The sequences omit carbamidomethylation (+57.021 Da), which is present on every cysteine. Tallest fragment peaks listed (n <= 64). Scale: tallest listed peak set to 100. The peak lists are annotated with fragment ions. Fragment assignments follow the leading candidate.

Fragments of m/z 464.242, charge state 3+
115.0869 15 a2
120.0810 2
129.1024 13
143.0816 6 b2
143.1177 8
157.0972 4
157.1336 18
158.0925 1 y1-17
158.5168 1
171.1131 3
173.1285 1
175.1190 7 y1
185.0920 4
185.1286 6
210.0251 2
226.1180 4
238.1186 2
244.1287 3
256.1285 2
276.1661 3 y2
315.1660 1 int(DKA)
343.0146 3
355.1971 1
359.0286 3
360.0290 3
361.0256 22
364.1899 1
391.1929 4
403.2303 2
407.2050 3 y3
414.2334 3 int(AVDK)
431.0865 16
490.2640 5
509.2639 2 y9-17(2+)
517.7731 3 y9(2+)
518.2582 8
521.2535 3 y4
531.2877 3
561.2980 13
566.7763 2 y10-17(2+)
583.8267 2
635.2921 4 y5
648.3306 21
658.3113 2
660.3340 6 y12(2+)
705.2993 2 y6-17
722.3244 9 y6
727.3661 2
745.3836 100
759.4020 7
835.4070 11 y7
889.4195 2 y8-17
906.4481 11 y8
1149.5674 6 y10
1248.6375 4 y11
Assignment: AAVDKALSNNMTR
Probability correct: 99%
Calculated mass: 1389.7034 Da; Intensity explained: 26%; Bonds covered: 12 of 12; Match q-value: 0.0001; Protein match: Probable transcriptional regulatory protein YebC (yebC, P0A8A0); Protein positions: 51-63

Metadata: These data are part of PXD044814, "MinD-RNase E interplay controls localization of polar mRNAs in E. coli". The material is from Escherichia coli. Sample conditions: strain: chi1488 (minicell-producing); material: minicells (cell poles); extract: anti-GFP pull-down of MS2-GFP-bound RNA, on-bead tryptic digest. The proteins had been digested by trypsin. Acquired on Q Exactive Plus. Charge deconvolution was applied to those fragments whose charge was readable.